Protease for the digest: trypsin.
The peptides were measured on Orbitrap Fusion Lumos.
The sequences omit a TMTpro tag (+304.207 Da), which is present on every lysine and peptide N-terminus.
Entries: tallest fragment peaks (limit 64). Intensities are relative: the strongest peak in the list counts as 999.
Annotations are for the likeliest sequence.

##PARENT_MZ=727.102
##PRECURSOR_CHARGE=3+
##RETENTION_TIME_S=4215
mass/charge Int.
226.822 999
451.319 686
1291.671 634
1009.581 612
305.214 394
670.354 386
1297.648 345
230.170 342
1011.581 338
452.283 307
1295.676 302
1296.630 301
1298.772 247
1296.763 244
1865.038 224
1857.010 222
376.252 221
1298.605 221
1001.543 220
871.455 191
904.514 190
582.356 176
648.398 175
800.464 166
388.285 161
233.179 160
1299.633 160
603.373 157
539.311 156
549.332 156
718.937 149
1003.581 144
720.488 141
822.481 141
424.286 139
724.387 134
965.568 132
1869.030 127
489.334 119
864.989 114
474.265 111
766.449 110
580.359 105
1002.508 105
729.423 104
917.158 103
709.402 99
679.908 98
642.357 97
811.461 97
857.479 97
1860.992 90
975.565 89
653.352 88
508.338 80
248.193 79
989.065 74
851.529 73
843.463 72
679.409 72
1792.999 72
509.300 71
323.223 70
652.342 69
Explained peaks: 451.319: y1 +K, 580.359: y2 +E, 709.402: y3 +E, 822.481: y4 +L, 766.449: y7(2+) +YNK, 549.332: b2 +PF, 648.398: b3 +V, 811.461: b4 +Y, 679.409: b6(2+) +NK, 800.464: b8(2+) +LE, 864.989: b9(2+) +E, 305.214: tag ion, 679.908: b6(2+) M+1
Ranked matches:
* PFVYNKLEEK: 99%
Elemental formula: C84[13C]21H166N16[15N]6O26; Protein match: DNA-directed RNA polymerase subunit beta' (rpoC, Q6MJ10); Position in protein: 379-388; Neutral mass: 2178.284 Da